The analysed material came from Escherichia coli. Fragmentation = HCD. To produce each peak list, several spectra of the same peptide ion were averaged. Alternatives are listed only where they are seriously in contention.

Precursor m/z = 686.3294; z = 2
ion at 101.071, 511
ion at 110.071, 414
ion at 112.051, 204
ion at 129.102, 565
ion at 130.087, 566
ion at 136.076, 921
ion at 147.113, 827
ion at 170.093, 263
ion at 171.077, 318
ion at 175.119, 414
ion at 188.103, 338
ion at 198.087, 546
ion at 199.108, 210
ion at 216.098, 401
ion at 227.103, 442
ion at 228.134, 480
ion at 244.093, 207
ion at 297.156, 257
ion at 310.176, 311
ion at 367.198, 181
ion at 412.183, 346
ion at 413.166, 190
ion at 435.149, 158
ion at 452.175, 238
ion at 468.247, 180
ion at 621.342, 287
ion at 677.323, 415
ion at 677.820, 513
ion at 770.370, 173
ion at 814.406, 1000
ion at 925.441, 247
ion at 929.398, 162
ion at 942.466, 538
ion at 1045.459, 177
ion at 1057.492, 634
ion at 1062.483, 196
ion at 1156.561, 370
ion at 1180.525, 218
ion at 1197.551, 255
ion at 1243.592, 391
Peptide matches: {"QSVDQPVQTGYK with a sodium ion in place of a proton (+21.982 Da) (unlocalised)": "99%"}
Source protein: ATP synthase subunit alpha (atpA, P0ABB0); Location: 140-151; Organism: Escherichia coli
Annotation:
  147.11 y1
  310.18 y2
  367.20 y3
  468.25 y4
  1057.49 y9
  1156.56 y10
  1243.59 y11
  216.10 b2
  452.18 b4
  1062.48 b10
  129.10 y1-H2O
  130.09 y1-NH3
  198.09 b2-H2O
  297.16 b3-H2O
  435.15 b4-NH3
  1045.46 b10-NH3
  101.07 a1
  188.10 a2
  677.32 prec-H2O++
  677.82 prec-NH3++
  228.13 VQ internal
  136.08 Y immonium